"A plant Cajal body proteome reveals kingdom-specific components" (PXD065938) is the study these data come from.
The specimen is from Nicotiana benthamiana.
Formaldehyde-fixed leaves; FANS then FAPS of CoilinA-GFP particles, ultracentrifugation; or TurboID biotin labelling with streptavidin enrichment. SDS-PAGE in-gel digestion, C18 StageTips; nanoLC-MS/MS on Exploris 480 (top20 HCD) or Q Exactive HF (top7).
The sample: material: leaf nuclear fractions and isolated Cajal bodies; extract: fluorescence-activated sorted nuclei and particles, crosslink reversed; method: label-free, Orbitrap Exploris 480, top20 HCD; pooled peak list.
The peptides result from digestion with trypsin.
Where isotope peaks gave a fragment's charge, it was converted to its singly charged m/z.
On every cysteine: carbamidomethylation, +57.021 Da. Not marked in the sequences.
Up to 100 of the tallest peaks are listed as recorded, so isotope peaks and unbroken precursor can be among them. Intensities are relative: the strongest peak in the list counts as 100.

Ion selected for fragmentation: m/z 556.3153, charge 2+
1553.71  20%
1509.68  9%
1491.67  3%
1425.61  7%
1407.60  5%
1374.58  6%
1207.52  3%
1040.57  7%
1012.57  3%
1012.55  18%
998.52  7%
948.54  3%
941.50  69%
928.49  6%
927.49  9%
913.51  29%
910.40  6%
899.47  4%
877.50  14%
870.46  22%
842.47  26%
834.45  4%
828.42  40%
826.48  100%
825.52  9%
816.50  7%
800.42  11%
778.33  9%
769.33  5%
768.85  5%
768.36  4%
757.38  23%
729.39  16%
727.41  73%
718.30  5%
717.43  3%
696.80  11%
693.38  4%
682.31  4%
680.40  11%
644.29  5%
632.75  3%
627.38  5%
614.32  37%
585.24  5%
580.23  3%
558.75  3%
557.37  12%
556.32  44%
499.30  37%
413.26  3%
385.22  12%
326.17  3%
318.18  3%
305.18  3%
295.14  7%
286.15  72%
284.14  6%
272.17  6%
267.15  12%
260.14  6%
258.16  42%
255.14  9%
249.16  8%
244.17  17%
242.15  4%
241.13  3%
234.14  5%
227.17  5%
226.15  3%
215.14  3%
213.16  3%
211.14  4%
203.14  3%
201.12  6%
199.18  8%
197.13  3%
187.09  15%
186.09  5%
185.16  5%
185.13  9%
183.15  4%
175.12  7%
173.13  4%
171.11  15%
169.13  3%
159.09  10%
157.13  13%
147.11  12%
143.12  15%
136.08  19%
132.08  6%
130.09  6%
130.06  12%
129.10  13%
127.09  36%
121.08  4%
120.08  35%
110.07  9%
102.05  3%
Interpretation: VWVLDGGLPR
Probability correct: 0.99
Other contenders: -
Chemical formula: C52H82N14O13
Error: -2.3 ppm
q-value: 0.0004
Neutral mass: 1110.616 Da
Residues whose order the peaks leave open: G6-L8
Peak identities:
imm W: 159.09
y1+: 175.12
y2-NH3+: 255.14
a2+: 258.16
y2+: 272.17
b2+: 286.15
b3+: 385.22
y5+: 499.30
y6+: 614.32
y7+: 727.41
y8+: 826.48
y9+: 1012.55